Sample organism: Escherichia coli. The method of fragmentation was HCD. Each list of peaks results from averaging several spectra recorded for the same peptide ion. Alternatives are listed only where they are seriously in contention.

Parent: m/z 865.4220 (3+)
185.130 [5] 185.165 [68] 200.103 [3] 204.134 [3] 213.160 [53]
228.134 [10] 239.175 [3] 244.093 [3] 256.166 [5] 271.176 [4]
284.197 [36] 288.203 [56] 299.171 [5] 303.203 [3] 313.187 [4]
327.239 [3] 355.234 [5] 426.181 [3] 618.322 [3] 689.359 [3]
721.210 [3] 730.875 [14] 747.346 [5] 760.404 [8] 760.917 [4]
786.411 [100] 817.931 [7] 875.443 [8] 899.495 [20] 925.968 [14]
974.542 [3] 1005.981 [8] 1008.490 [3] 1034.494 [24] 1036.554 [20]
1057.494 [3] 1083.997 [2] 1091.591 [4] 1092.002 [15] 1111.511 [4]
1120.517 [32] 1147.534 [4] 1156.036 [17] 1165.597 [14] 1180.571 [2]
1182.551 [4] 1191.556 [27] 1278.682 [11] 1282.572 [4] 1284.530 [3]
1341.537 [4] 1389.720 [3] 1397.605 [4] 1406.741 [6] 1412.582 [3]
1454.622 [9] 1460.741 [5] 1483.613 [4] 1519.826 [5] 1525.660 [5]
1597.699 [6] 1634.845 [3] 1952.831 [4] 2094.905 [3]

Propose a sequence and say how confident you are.
VIAAGN[Deamidated]GC[Carbamidomethyl]TDDLQLEHLPANTDIR (99%)

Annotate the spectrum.
y7 at 786.411, a2 at 185.165, y2 at 288.203, b2 at 213.160, b3 at 284.197, y20 2+ at 1120.517, y22 2+ at 1191.556, y18 2+ at 1034.494, y9 at 1036.554, y8 at 899.495, y21 2+ at 1156.036, y19 2+ at 1092.002, y10 at 1165.597, y16 2+ at 925.968, y11 at 1278.682, y15 2+ at 875.443, y17 2+ at 1005.981, y14 2+ at 817.931, y12 at 1406.741, y13 at 1519.826, IAA internal at 256.166, IA internal at 185.130, b4 at 355.234, y20-H2O 2+ at 1111.511, IAAG internal at 313.187, y2-NH3 at 271.176, y22-H2O 2+ at 1182.551, a4 at 327.239, y12-NH3 at 1389.720, y6 at 689.359, y5 at 618.322, AAG internal at 200.103, AGN[Deamidated] internal at 244.093, y14 at 1634.845

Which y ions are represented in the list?
y2, y5, y6, y7, y8, y9, y10, y11, y12, y13, y14, y15, y16, y17, y18, y19, y20, y21 and y22.

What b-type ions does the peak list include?
b2, b3 and b4.

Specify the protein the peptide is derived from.
Cell shape-determining protein MreC (mreC, P16926), residues 192 to 215.